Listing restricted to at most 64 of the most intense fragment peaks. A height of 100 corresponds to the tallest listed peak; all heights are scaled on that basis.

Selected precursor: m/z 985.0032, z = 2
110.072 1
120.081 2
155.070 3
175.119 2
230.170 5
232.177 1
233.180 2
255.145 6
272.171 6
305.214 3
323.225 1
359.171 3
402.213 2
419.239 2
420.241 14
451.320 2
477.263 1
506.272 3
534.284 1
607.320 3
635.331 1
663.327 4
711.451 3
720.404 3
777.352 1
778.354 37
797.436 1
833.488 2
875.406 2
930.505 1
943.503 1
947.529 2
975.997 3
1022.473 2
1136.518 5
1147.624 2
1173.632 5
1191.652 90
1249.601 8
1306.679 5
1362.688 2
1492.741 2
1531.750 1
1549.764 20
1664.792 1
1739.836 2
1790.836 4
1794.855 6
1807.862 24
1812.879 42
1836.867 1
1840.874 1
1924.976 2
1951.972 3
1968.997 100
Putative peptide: (tmtpro)-DGGEDPFNLLTSFPR
Confidence: 99%
Other possibilities: none
PTMs: a TMTpro tag on the N-terminus
Elemental formula: C82[13C]7H134N20[15N]2O28
Precursor error: +0.3 ppm
Matched intensity: 75%
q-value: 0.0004
Protein: UBX domain-containing protein 1 isoform X1 (UBXN1, A0A9F2RAB9)
Residues: 253-267
Species: Python bivittatus
Measured neutral mass: 1967.992 Da
Stretches of unproven order: none
Peak labels:
m/z 120.081: Imm-F
m/z 175.119: y1
m/z 255.145: y2-17
m/z 272.171: y2
m/z 305.214: intact tag
m/z 359.171: int. PFN
m/z 402.213: y3-17
m/z 419.239: y3
m/z 420.241: b1
m/z 477.263: b2
m/z 506.272: y4
m/z 534.284: b3
m/z 607.320: y5
m/z 635.331: a4
m/z 663.327: b4
m/z 720.404: y6
m/z 778.354: b5
m/z 833.488: y7
m/z 875.406: b6
m/z 930.505: y8-17
m/z 947.529: y8
m/z 975.997: precursor-18^2
m/z 1022.473: b7
m/z 1136.518: b8
m/z 1173.632: y10-18
m/z 1191.652: y10
m/z 1249.601: b9
m/z 1306.679: y11
m/z 1362.688: b10
m/z 1492.741: y13
m/z 1531.750: y14-18
m/z 1549.764: y14
m/z 1968.997: precursor

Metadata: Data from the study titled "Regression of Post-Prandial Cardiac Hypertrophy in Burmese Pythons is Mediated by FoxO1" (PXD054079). The biological material was derived from Python bivittatus. Experimental condition: material: heart ventricle tissue; mixed: pooled feeding timepoints (TMT multiplex). Digestion protease: trypsin. The data come from Q Exactive HF-X. The software merged each recognised isotope cluster into one peak at charge 1.